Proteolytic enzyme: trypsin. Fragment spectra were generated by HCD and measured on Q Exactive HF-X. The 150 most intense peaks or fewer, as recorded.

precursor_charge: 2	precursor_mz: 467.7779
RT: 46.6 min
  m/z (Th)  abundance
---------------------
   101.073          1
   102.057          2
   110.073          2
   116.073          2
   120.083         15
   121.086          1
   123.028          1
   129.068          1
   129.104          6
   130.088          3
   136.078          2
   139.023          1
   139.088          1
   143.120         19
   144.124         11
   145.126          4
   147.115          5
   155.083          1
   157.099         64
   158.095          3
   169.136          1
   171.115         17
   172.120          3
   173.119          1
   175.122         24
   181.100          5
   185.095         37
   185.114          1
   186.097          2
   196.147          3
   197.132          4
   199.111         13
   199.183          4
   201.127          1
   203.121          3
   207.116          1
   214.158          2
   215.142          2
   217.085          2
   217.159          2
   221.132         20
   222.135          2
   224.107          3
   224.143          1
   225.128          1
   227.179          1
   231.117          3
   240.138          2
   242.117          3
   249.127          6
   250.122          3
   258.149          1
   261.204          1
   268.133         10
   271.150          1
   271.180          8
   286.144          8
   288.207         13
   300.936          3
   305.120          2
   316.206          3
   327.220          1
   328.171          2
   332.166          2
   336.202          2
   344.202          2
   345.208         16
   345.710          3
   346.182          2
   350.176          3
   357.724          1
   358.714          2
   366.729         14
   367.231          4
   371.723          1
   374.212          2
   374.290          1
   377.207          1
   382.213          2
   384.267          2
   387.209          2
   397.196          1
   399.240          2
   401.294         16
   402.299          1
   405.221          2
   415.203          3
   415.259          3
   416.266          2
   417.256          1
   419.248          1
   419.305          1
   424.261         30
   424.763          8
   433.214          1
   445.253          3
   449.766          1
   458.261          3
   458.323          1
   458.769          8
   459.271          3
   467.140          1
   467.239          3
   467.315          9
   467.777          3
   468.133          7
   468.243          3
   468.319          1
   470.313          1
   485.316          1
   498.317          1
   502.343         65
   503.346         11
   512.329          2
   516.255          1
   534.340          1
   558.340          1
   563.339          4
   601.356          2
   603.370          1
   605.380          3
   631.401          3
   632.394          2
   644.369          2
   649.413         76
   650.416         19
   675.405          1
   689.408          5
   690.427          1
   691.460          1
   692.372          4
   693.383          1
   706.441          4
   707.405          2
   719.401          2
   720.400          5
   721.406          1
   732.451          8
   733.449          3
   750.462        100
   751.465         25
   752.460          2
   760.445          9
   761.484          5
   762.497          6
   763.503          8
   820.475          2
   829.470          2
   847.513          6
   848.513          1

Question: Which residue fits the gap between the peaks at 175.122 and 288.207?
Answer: Gap: 113.085 | Match: leucine or isoleucine (L/I) | Residue mass: 113.084

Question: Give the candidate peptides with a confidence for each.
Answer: {"SPTFTIIR": 0.99}

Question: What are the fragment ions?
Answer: 175.122 = y1 | 288.207 = y2 | 401.294 = y3 | 502.343 = y4 | 649.413 = y5 | 750.462 = y6 | 847.513 = y7 | 424.261 = y7^2 | 185.095 = b2 | 286.144 = b3 | 433.214 = b4 | 158.095 = y1-17 | 271.180 = y2-17 | 384.267 = y3-17 | 485.316 = y4-17 | 631.401 = y5-18 | 316.206 = y5-18^2 | 732.451 = y6-18 | 366.729 = y6-18^2 | 415.259 = y7-18^2 | 268.133 = b3-18 | 415.203 = b4-18 | 516.255 = b5-18 | 157.099 = a2 | 258.149 = a3 | 405.221 = a4 | 458.769 = p-18^2 | 467.777 = p^2 | 171.115 = internal PT-28 | 181.100 = internal PT-18 | 197.132 = internal TI-18 | 199.111 = internal PT | 199.183 = internal II-28 | 215.142 = internal TI | 221.132 = internal TF-28 | 227.179 = internal II | 231.117 = internal TF-18 | 249.127 = internal TF | 328.171 = internal PTF-18 | 332.166 = internal TFT-18 | 346.182 = internal PTF | 350.176 = internal TFT | 120.083 = immonium F | 121.086 = immonium F+i | 172.120 = internal PT-28+i | 186.097 = b2+i | 222.135 = internal TF-28+i | 367.231 = y6-18^2+i | 402.299 = y3+i | 424.763 = y7^2+i | 459.271 = p-18^2+i | 503.346 = y4+i | 650.416 = y5+i | 733.449 = y6-18+i | 751.465 = y6+i | 848.513 = y7+i

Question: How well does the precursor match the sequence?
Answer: From the calculated m/z, 467.7715, an error of +13.8 ppm follows.

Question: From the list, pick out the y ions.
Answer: y1, y2, y3, y4, y5, y6 and y7.